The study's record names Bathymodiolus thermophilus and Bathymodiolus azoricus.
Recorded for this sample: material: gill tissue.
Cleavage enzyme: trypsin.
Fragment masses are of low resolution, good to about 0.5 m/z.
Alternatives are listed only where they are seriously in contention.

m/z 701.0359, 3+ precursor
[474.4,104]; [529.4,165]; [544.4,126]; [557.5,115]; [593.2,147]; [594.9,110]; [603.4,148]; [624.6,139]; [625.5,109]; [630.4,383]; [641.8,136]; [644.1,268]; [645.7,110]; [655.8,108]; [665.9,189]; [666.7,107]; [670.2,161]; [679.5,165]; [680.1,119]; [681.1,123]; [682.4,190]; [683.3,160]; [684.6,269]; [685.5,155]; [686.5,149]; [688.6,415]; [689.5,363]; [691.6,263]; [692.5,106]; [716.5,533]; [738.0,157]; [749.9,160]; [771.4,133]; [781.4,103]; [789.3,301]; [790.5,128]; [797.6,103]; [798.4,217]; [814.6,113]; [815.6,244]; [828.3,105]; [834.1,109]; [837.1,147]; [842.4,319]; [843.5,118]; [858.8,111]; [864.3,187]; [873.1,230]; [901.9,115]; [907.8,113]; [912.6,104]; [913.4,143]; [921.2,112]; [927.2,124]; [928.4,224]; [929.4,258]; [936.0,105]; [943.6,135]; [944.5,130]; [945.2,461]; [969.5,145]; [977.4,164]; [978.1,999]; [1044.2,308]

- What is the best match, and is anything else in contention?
  SGVLAEDVAAMNQVIEDLVK
Conf.: almost certain

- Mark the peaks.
  474.4 is y4+; 594.9 is y10++; 603.4 is y5+; 630.4 is y11++; 644.1 is b13++; 665.9 is y12++; 716.5 is y6+; 749.9 is b15++; 771.4 is b8+; 814.6 is b16++; 815.6 is y7+; 842.4 is b9+; 843.5 is b9+ 13C; 873.1 is y16++; 913.4 is b10+; 943.6 is y8+; 978.1 is b19++

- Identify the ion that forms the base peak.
  m/z 978.1 = b19++; the first 19 residues (SGVLAEDVAAMNQVIEDLV), charge 2+.

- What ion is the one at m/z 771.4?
  For m/z 771.4, the assignment is b8+: the first 8 residues (SGVLAEDV), charge 1+.

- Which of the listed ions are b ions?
  b8, b9, b10, b13, b15, b16 and b19.